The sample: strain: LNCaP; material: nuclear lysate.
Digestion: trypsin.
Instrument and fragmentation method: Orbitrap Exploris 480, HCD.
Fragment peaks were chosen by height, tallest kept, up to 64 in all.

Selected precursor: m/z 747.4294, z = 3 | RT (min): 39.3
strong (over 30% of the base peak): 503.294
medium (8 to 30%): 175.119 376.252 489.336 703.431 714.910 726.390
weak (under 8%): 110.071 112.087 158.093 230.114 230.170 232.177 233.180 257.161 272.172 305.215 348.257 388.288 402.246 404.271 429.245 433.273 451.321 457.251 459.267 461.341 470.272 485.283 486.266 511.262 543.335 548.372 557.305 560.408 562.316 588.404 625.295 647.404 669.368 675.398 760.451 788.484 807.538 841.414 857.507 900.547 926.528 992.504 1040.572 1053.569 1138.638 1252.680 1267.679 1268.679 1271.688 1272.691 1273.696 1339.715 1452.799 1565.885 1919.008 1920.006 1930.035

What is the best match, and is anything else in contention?
(tmtpro)-QELILSNSEDK(tmtpro)SIR (99%)

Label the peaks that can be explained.
112.087	imm. R-NH3
158.093	y1-NH3
175.119	y1
305.215	cleaved tag
404.271	y4^2+
433.273	b1
562.316	b2
647.404	a3
675.398	b3
788.484	b4
807.538	y4
1138.638	y7
1252.680	y8
1339.715	y9
1452.799	y10
1565.885	y11

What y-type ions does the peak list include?
y1, y4, y7, y8, y9, y10 and y11.

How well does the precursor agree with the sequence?
The calculated m/z equals 747.4296; accordingly, the error equals -0.2 ppm.

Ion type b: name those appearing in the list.
b1, b2, b3 and b4.